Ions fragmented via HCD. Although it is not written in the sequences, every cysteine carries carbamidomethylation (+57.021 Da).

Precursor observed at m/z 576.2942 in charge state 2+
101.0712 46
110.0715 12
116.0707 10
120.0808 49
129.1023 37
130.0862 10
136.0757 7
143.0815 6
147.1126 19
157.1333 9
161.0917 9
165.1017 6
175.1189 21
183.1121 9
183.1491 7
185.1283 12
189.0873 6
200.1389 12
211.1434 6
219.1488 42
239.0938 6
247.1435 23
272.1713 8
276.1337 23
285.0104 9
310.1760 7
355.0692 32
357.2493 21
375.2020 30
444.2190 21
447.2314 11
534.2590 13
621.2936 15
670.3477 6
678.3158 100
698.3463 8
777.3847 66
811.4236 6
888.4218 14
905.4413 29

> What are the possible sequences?
VFQVGSSGSQR
Assignment confidence: firm

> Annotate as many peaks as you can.
immonium Q at 101.0712, immonium F at 120.0808, y1 at 175.1189, a2 at 219.1488, b2 at 247.1435, int. FQ at 276.1337, b3 at 375.2020, y9-H2O(2+) at 444.2190, y4 at 447.2314, y5 at 534.2590, y6 at 621.2936, y7 at 678.3158, y8 at 777.3847, y9-NH3 at 888.4218, y9 at 905.4413

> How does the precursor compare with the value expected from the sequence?
The calculated m/z is 576.2938, so the error is +0.7 ppm.

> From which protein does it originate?
Dipeptidyl peptidase 1 (CTSC, P53634), residues 40 to 50.